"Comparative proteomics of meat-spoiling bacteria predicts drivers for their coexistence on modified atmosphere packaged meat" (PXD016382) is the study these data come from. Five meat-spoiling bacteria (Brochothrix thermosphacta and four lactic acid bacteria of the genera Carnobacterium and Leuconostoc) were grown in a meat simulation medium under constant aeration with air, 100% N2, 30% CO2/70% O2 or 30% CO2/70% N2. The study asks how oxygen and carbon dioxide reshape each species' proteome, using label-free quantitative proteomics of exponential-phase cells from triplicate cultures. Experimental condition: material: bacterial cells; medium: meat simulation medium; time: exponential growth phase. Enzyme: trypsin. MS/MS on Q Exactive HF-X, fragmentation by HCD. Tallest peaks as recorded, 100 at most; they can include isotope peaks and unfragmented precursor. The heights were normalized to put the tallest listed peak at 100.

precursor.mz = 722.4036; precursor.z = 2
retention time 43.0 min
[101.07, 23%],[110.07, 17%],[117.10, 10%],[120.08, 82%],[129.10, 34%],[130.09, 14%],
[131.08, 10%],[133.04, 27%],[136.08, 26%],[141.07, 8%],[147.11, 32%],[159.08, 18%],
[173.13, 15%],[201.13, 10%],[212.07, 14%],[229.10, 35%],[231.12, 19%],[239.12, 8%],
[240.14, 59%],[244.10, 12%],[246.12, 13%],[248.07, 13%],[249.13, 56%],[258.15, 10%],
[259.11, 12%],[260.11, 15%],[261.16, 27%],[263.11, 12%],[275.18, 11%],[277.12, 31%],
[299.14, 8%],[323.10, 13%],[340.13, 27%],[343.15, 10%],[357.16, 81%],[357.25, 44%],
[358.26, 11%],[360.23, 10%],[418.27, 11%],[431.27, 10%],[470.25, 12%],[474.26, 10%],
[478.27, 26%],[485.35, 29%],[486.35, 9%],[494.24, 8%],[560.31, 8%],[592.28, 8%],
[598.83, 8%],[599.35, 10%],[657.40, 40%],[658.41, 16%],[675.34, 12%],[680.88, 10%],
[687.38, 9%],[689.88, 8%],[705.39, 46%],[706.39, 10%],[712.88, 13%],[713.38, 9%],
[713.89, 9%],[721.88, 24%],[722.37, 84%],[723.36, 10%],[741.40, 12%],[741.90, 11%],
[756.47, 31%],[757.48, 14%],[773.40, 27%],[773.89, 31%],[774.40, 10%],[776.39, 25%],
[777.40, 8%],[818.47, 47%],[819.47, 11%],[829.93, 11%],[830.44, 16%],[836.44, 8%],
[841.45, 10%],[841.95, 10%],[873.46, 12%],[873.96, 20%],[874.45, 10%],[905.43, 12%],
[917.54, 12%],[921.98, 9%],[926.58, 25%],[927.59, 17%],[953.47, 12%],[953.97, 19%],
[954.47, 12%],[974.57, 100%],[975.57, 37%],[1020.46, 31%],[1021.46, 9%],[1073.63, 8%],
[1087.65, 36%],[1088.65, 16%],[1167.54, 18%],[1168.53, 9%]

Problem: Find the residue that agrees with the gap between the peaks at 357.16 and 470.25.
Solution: The separation is 113.09, consistent with leucine or isoleucine (L/I) at residue mass 113.08.

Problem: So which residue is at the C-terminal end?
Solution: K, lysine.

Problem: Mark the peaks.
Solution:
m/z 147.11: y(1)
m/z 418.27: y(4)
m/z 705.39: y(7)
m/z 818.47: y(8)
m/z 917.54: y(9)
m/z 974.57: y(10)
m/z 1087.65: y(11)
m/z 229.10: b(2)
m/z 357.16: b(3)
m/z 470.25: b(4)
m/z 129.10: y(1)-H2O
m/z 130.09: y(1)-NH3
m/z 687.38: y(7)-H2O
m/z 599.35: y(12)-H2O++
m/z 212.07: b(2)-NH3
m/z 340.13: b(3)-NH3
m/z 101.07: immonium Q
m/z 706.39: y(7) isotope
m/z 819.47: y(8) isotope
m/z 975.57: y(10) isotope
m/z 1088.65: y(11) isotope

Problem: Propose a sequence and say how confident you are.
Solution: {"NNQIGVIGTEGTIK": "99%"}
Probable co-eluting peptide: GTVC[+57.0215]SLGDNDAM[+15.9949]GLVGDKPLK (3+), giving b(2) 159.08, b(3) 258.15, y(3) 357.25, y(4) 485.35, y(6) 657.40, y(7) 756.47, y(9) 926.58